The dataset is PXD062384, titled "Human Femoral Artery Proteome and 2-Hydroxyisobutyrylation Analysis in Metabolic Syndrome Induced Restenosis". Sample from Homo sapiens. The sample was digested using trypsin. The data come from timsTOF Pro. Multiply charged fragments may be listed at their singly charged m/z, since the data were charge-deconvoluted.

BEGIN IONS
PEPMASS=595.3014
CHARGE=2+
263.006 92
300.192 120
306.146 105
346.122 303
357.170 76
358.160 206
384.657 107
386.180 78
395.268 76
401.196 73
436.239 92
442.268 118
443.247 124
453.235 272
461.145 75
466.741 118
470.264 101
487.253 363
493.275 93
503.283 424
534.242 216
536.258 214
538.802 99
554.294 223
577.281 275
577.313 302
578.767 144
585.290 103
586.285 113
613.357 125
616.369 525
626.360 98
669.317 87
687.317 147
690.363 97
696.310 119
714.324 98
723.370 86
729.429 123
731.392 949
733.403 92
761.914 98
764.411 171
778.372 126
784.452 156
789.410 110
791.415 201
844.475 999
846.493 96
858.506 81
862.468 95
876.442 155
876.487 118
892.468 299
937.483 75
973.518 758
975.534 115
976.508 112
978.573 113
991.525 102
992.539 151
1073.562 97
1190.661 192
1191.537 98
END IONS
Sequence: SEELDIQDLK
ID confidence: 0.99
Precursor mass error: +0.7 ppm; Cleavages seen: 5 of 9; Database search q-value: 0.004; Protein's organism: Homo sapiens
What each peak is:
346.12: b3
358.16: internal-ELD
503.28: y4
616.37: y5
687.32: b6
731.39: y6
844.48: y7
973.52: y8